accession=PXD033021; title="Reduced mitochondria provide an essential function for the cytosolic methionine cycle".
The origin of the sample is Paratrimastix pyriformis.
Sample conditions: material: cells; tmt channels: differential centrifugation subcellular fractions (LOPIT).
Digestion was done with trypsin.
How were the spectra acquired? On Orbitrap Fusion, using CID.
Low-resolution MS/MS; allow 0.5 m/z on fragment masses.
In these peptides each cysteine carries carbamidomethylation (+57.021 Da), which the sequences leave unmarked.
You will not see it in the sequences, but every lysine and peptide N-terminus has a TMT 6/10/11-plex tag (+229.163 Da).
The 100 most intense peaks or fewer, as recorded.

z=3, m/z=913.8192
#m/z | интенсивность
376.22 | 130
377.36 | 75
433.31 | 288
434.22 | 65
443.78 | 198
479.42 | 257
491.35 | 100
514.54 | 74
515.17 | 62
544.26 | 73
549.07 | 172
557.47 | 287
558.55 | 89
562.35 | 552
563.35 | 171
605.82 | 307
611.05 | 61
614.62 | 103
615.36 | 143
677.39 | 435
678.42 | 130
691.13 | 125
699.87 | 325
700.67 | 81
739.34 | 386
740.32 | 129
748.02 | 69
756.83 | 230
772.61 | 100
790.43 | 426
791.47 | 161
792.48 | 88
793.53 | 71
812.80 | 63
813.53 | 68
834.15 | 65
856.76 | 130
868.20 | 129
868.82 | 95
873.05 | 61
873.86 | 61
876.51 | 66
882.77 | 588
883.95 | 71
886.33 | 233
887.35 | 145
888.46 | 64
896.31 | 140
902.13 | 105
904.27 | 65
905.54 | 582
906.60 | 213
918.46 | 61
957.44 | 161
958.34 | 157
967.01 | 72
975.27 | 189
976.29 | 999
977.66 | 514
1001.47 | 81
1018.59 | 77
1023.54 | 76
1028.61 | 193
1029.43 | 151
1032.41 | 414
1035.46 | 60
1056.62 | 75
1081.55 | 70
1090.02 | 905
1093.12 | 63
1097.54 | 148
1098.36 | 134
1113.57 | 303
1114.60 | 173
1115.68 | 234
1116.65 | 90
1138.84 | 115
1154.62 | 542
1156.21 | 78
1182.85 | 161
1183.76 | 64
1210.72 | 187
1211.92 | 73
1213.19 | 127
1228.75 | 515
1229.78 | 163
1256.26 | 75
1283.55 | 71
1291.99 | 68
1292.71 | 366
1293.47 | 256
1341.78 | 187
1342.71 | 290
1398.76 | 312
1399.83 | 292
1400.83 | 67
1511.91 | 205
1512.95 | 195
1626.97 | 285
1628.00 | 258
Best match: FSFQFAASLLGLDHADLDEGK
Confidence: 99%
Next best: none close
Elemental formula: C120[13C]8H193N27[15N]2O37; Calculated monoisotopic mass: 2738.4321 Da; Error: +1.3 ppm; Explained intensity: 56%; Backbone bonds with an ion: 13 of 20; Residues the ladder does not order: F1-S2, F3-Q4, F5-A6, L9-D13
Interpreted peaks: 376.22 = y1, 433.31 = y2, 434.22 = y2 isotope, 479.42 = b6++, 544.26 = y3-H2O, 557.47 = y8++, 562.35 = y3, 563.35 = y3 isotope, 677.39 = y4, 678.42 = y4 isotope, 691.13 = b11-H2O++ or y11-H2O++, 699.87 = y11++ or b11++, 739.34 = b4, 740.32 = b4 isotope, 756.83 = y12++ or b12++, 790.43 = y5, 791.47 = y5 isotope, 812.80 = y13++, 856.76 = y14++, 882.77 = b14++, 905.54 = y6, 906.60 = y6 isotope, 957.44 = b6, 1001.47 = y17++, 1028.61 = b7, 1029.43 = b7 isotope, 1032.41 = b17++, 1090.02 = b18++, 1097.54 = b8-H2O, 1113.57 = y8, 1114.60 = y8 isotope, 1115.68 = b8, 1116.65 = b8 isotope, 1138.84 = y19++, 1182.85 = b20++, 1210.72 = b9-H2O or y9-H2O, 1228.75 = b9 or y9, 1341.78 = b10 or y10, 1398.76 = y11 or b11, 1511.91 = b12 or y12, 1626.97 = b13, 1628.00 = b13 isotope